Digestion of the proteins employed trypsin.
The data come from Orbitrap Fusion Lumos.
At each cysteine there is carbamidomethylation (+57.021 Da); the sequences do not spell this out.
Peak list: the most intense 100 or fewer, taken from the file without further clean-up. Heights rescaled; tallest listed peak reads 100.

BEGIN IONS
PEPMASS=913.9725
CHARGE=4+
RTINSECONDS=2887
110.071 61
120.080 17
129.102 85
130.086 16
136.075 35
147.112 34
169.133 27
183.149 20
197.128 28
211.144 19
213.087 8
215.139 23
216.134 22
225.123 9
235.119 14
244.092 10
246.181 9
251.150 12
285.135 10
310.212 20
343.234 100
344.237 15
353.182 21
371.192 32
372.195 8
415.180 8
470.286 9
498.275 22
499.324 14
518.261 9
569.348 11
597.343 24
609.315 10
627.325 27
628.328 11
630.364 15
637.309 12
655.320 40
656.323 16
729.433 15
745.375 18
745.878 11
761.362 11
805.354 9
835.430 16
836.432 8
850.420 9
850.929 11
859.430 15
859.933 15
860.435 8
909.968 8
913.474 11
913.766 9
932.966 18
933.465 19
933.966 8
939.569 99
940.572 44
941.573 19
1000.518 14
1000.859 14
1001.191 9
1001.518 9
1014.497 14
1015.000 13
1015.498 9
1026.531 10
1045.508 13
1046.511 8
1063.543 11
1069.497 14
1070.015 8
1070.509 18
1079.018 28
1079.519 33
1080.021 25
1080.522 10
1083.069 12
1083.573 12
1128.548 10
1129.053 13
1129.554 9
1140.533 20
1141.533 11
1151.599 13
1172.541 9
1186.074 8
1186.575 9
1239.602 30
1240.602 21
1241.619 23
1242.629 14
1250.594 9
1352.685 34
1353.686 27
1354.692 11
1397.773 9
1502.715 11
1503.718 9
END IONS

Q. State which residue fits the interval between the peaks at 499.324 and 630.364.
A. The gap amounts to 131.040; the matching residue is methionine (M) at residue mass 131.040.

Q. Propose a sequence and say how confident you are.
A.
1. EIQFHPTTDAVLHIDFYEVNESKPIVMGVPVK, 99%

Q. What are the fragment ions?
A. 110.07 is imm(H); 120.08 is imm(F); 129.10 is y1-H2O; 130.09 is y1-NH3; 136.08 is imm(Y); 147.11 is y1; 169.13 is internal VP-CO; 183.15 is internal PI-CO; 197.13 is internal VP; 211.14 is internal PI; 215.14 is a2; 216.13 is internal SK; 225.12 is b2-H2O; 235.12 is internal HP; 244.09 is internal NE; 246.18 is y2; 251.15 is internal LH; 285.14 is internal FH; 310.21 is internal PIV; 343.23 is y3; 344.24 is y3 isotope; 353.18 is b3-H2O; 371.19 is b3; 372.20 is b3 isotope; 415.18 is internal PTTD; 470.29 is y9++; 498.28 is internal PIVMG; 499.32 is y5; 518.26 is b4; 597.34 is internal PIVMGV; 627.33 is a5; 628.33 is a5 isotope; 630.36 is y6; 637.31 is b5-H2O; 655.32 is b5; 656.32 is b5 isotope; 729.43 is y7; 745.38 is b13++; 745.88 is b13++ isotope; 850.42 is b15-H2O++; 850.93 is b15-H2O++ isotope; 859.43 is b15++; 859.93 is b15++ isotope; 860.44 is b15++ 2nd isotope; 932.97 is b16++; 933.47 is b16++ isotope; 933.97 is b16++ 2nd isotope; 939.57 is y9; 940.57 is y9 isotope; 941.57 is y9 2nd isotope; 1014.50 is b17++; 1015.00 is b17++ isotope; 1015.50 is b17++ 2nd isotope; 1069.50 is b9; 1070.02 is b18-H2O++; 1070.51 is b18-NH3++; 1079.02 is b18++; 1079.52 is b18++ isotope; 1080.02 is b18++ 2nd isotope; 1080.52 is b18++ 3rd isotope; 1128.55 is b19++; 1129.05 is b19++ isotope; 1129.55 is b19++ 2nd isotope; 1140.53 is b10; 1141.53 is b10 isotope; 1239.60 is b11; 1240.60 is b11 isotope; 1352.69 is b12; 1353.69 is b12 isotope; 1354.69 is b12 2nd isotope; 1397.77 is y13

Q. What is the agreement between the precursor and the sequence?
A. By calculation the m/z is 913.9735, which means an error of -1.0 ppm.

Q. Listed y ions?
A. y1, y2, y3, y5, y6, y7, y9 and y13.

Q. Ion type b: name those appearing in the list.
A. b3, b4, b5, b9, b10, b11, b12, b13, b15, b16, b17, b18 and b19.